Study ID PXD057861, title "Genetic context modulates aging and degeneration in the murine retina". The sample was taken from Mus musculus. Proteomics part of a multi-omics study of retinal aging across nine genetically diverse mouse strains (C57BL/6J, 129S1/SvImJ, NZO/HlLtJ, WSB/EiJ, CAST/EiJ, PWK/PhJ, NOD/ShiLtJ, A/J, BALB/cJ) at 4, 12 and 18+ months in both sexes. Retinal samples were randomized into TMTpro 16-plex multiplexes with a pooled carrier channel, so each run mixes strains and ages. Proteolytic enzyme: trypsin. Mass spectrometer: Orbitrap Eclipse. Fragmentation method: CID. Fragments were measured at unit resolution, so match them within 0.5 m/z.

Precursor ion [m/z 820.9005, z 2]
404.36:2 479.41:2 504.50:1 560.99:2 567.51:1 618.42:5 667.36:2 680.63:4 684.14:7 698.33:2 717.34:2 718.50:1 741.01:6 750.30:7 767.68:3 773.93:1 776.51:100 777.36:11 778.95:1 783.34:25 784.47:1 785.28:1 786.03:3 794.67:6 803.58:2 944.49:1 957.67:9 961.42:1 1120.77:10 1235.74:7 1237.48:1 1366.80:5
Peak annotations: 776.51 [b4-H2O] | 777.36 [b4-H2O isotope] | 1120.77 [b6] | 957.67 [b5] | 1235.74 [b7] | 794.67 [b4] | 1366.80 [b8] | 680.63 [b3] | 404.36 [b1] | 567.51 [b2]
Proposed sequence: [+304.2071]-VYINYYDMNAA
Confidence: 99%
Chemical formula: C69[13C]7H110N14[15N]2O22S
Calculated mass: 1639.7877 Da
Error: -0.8 ppm
Intensity explained: 66%
Bond coverage: 8 of 10
Taxon: Mus musculus
Observed mass: 1639.786 Da
Termini: one end was not made by the enzyme